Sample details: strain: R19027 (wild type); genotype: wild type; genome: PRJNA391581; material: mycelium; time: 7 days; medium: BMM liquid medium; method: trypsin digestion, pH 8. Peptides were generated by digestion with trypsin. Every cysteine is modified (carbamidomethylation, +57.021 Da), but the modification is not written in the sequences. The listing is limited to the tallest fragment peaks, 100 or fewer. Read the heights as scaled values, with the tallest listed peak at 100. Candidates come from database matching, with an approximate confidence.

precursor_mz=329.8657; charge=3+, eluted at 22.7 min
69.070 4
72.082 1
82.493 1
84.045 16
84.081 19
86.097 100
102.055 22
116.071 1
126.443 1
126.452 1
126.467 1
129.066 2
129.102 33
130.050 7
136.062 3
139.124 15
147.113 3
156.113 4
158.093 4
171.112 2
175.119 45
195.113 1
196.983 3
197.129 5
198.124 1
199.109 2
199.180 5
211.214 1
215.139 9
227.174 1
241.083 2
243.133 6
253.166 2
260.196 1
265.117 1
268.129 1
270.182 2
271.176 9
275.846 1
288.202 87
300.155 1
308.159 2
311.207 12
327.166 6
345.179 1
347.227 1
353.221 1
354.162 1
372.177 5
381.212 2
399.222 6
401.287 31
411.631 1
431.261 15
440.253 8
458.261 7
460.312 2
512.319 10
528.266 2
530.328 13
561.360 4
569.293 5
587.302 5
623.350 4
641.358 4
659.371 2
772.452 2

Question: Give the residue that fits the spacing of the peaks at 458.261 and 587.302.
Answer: gap=129.041; residue=glutamate (E); residue mass=129.043

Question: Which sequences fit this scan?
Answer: SKLEEIIR - confident

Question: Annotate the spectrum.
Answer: {"86.097": "imm L/I", "288.202": "y2", "175.119": "y1", "401.287": "y3", "102.055": "imm E", "84.081": "imm K-NH3", "84.045": "imm E-H2O", "530.328": "y4", "311.207": "b3-H2O", "512.319": "y4-H2O", "271.176": "y2-NH3", "215.139": "int LE-CO", "440.253": "b4-H2O", "458.261": "b4", "243.133": "int LE", "569.293": "b5-H2O", "587.302": "b5", "372.177": "int LEE", "199.180": "int II-CO", "641.358": "y5-H2O", "158.093": "y1-NH3", "659.371": "y5", "772.452": "y6", "199.109": "b2-NH3", "227.174": "int II", "198.124": "b2-H2O"}

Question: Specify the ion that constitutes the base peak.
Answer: m/z 86.097, ion imm L/I, the immonium ion of leucine or isoleucine.